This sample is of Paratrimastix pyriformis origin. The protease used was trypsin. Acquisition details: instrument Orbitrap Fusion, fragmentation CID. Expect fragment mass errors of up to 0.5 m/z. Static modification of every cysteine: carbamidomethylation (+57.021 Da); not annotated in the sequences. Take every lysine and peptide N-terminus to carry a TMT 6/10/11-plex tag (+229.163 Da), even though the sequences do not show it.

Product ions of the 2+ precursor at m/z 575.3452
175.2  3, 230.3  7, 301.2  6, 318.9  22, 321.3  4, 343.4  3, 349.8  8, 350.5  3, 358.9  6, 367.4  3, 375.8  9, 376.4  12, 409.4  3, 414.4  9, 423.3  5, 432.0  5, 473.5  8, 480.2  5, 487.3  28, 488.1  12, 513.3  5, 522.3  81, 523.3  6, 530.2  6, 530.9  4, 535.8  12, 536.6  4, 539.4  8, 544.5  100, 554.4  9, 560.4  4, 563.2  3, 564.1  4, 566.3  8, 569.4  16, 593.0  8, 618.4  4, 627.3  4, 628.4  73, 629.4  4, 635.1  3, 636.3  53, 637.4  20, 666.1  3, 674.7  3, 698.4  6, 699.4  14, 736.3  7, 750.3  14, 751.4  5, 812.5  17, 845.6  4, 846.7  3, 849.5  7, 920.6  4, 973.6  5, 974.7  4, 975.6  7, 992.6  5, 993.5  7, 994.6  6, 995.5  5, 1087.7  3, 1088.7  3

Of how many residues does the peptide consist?
Length: 8 residues.

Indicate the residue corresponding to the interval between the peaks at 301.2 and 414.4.
Gap 113.2: leucine or isoleucine (L/I), residue mass 113.1.

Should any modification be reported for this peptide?
No, none.

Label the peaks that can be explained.
175.2 → y1
522.3 → y4
736.3 → y6
849.5 → y7
301.2 → b1
414.4 → b2
513.3 → b3
628.4 → b4
699.4 → b5
812.5 → b6
975.6 → b7
566.3 → prec-H2O(2+)
523.3 → y4 13C
629.4 → b4 13C

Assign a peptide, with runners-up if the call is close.
AIVDALYR
Posterior probability: 99%

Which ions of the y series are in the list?
y1, y4, y6 and y7.